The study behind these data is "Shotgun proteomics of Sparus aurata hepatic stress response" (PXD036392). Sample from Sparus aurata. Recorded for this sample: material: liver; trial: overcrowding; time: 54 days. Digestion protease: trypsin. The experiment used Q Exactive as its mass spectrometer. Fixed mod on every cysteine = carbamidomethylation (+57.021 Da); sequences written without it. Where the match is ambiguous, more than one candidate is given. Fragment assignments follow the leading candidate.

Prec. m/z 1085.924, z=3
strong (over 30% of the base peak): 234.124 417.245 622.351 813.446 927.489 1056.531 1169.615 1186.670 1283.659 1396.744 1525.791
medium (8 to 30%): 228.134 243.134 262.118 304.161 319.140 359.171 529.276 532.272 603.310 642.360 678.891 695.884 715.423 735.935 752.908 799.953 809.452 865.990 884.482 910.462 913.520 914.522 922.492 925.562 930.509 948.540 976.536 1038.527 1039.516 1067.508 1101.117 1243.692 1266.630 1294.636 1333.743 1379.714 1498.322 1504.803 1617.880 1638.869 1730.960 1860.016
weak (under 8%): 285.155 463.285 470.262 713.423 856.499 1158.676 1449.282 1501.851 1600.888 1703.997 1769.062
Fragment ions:
- 304.161: y2 +ER
- 417.245: y3 +L
- 532.272: y4 +D
- 603.310: y5 +A
- 813.446: y7 +PL
- 927.489: y8 +N
- 1056.531: y9 +E
- 1169.615: y10 +L
- 1283.659: y11 +N
- 1396.744: y12 +L
- 1525.791: y13 +E
- 1638.869: y14 +L
- 262.118: b2 +NF
- 359.171: b3 +P
- 976.536: b9
- 1186.670: b11 +PI
- 1333.743: b12 +F
- 695.884: b13++ +G
- 1504.803: b14 +N
- 752.908: b14++
- 1617.880: b15 +L
- 809.452: b15++
- 1730.960: b16 +L
- 865.990: b16++
- 1860.016: b17 +E
- 930.509: b17++
- 910.462: y8-NH3
- 1038.527: y9-H2O
- 1266.630: y11-NH3
- 1379.714: y12-NH3
- 234.124: a2
- 948.540: a9
- 1158.676: a11
- 228.134: int. NL
- 243.134: int. LE
- 285.155: int. GNL
- 319.140: int. FGN
- 470.262: int. NLLE
- 529.276: int. PIFGN
- 642.360: int. PIFGNL
Peptide matches:
1) NFPPGPRPIPIFGNLLELNLENPLADLER (prob. 0.99)
Modified residues: none
Formula: C150H235N39O42
Intensity explained: 78%
Backbone bonds with an ion: 19 of 28
Protein: Cytochrome P450, family 2, subfamily X, polypeptide 9 (LOC115586055, A0A671VMC7)
Location: 27-55
Observed mass: 3254.750 Da
Order taken from the database: N1-F2, P4-I9, P10-I11, P23-L24, E28-R29